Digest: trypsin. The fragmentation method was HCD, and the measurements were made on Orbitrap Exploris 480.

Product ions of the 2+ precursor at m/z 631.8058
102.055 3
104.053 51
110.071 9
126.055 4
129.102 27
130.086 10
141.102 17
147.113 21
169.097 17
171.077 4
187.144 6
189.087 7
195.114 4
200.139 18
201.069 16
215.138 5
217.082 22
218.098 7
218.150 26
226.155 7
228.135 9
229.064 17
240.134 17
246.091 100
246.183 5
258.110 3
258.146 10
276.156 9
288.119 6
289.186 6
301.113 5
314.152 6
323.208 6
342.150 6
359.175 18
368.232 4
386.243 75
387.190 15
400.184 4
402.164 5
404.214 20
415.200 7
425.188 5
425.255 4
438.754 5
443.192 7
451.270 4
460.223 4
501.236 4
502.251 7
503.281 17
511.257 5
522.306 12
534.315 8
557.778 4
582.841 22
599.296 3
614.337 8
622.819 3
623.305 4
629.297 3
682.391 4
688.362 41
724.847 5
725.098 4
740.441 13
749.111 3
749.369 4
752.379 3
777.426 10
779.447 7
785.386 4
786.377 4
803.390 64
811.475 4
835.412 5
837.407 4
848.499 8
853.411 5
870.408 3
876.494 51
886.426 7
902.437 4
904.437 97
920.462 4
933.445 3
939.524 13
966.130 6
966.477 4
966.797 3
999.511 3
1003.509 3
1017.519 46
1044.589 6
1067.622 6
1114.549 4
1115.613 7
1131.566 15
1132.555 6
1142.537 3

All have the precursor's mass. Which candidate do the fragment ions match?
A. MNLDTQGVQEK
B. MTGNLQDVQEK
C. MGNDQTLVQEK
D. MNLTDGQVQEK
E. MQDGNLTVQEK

MNLTDGQVQEK, option D.

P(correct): 0.99
Fragment assignments: 147.113 y1 +K, 276.156 y2 +E, 404.214 y3 +Q, 503.281 y4 +V, 688.362 y6 +GQ, 803.390 y7 +D, 904.437 y8 +T, 1017.519 y9 +L, 1131.566 y10 +N, 246.091 b2 +MN, 359.175 b3 +L, 460.223 b4 +T, 129.102 y1-H2O, 130.086 y1-NH3, 258.146 y2-H2O, 387.190 y3-NH3, 785.386 y7-H2O, 886.426 y8-H2O, 999.511 y9-H2O, 557.778 y10-NH3^2, 229.064 b2-NH3, 342.150 b3-NH3, 443.192 b4-NH3, 218.098 a2, 187.144 internal LT-CO, 189.087 internal TD-CO, 200.139 internal NL-CO, 215.138 internal LT, 217.082 internal TD, 228.135 internal NL, 258.110 internal QE, 301.113 internal DGQ, 400.184 internal DGQV, 402.164 internal TDGQ, 102.055 imm. E, 104.053 imm. M